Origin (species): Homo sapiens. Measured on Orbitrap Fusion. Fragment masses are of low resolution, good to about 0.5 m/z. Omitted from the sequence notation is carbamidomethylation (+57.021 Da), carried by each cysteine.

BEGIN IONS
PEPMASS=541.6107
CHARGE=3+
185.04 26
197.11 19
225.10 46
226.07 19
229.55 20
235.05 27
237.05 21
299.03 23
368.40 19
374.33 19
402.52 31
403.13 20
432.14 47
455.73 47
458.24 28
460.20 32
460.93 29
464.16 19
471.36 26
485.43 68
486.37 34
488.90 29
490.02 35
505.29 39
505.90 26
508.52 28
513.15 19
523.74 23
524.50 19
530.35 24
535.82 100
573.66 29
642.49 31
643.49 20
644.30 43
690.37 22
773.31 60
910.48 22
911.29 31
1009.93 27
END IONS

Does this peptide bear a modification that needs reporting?
Yes. What should be reported: a heavy SILAC label on K11 and a heavy SILAC label on R12.

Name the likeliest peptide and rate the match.
QNPHHVHEWHK(+8.01)R(+10.01)
Confidence: 0.99
Other contenders: none

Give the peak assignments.
ion	m/z
y1	185.04
y3++	229.55
y6++	455.73
y3	458.24
y10+++	460.93
b8++	490.02
y7++	505.29
p-H2O+++	535.82
y8++	573.66
y9++	642.49
y4	644.30
y5	773.31
y6	910.48

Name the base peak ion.
m/z 535.82 = p-H2O+++; the whole peptide after loss of water.